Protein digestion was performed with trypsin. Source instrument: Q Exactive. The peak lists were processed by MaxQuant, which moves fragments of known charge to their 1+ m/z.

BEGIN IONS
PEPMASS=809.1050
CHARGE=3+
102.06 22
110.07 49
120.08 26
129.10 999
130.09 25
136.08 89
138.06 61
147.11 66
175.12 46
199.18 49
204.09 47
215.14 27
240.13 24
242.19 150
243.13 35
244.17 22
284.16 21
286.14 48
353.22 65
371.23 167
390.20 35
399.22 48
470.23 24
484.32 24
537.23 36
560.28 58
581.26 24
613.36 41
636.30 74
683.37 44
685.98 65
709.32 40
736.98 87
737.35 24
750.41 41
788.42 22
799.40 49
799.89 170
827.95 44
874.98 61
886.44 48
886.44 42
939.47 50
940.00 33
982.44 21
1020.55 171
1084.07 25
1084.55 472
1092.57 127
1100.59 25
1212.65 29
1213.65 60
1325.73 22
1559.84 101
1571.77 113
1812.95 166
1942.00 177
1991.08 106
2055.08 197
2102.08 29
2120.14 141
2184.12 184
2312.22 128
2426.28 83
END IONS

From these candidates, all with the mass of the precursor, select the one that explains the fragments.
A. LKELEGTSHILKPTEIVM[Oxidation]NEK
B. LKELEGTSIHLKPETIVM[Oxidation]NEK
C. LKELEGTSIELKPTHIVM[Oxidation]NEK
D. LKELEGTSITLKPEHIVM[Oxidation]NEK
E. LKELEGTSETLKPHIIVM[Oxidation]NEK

The answer is LKELEGTSIELKPTHIVM[Oxidation]NEK, option C. In terms of matched b and y ions, the counts are 15 for A, 15 for B, 20 for C, 16 for D and 15 for E.

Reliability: confident
Assigned peaks:
102.06 → imm(E)
110.07 → imm(H)
129.10 → y1-H2O
130.09 → y1-NH3
147.11 → y1
215.14 → int EL-CO
242.19 → b2
243.13 → int EL
353.22 → b3-H2O
371.23 → b3
390.20 → y3
484.32 → b4
537.23 → y4
613.36 → b5
636.30 → y5
827.95 → y14²⁺
886.44 → y7
1020.55 → y9-CH4SO
1084.55 → y9
1092.57 → y19²⁺
1100.59 → b10
1212.65 → y10
1325.73 → y11
1812.95 → y16
1942.00 → y17
1991.08 → y18-CH4SO
2055.08 → y18
2120.14 → y19-CH4SO
2184.12 → y19
2312.22 → y20